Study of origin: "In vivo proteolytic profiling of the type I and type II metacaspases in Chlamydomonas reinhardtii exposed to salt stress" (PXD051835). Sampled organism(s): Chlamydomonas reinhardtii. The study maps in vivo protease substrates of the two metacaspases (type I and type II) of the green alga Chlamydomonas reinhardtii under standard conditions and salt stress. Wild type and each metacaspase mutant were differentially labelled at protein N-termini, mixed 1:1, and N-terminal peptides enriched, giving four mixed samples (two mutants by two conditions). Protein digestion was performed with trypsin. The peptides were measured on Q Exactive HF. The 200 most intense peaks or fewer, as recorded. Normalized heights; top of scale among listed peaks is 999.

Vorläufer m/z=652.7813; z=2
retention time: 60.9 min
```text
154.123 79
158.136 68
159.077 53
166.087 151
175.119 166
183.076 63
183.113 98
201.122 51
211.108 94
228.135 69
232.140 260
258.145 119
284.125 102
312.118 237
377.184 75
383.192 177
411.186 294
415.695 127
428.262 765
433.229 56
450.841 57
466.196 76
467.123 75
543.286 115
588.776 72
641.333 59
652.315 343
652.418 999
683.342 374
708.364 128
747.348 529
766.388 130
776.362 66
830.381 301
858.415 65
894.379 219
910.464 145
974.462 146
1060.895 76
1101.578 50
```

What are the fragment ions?
* 175.119 = y1
* 183.076 = b2
* 232.140 = y2
* 284.125 = a3
* 312.118 = b3
* 383.192 = a4
* 411.186 = b4
* 428.262 = y4
* 467.123 = int. M[Oxidation]GM[Oxidation]D
* 543.286 = y5
* 683.342 = y7-64
* 747.348 = y7
* 830.381 = y8-64
* 894.379 = y8

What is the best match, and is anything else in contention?
[Gln->pyro-Glu]-QAEVM[Oxidation]GM[Oxidation]DPVGR (99%)

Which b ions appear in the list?
b2, b3 and b4.

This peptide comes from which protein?
Flagellar associated protein (CHLRE_05g238280v5, A0A2K3DSZ7), residues 163 to 174.

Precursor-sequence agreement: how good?
The expected m/z is 652.7841, making the error -4.3 ppm.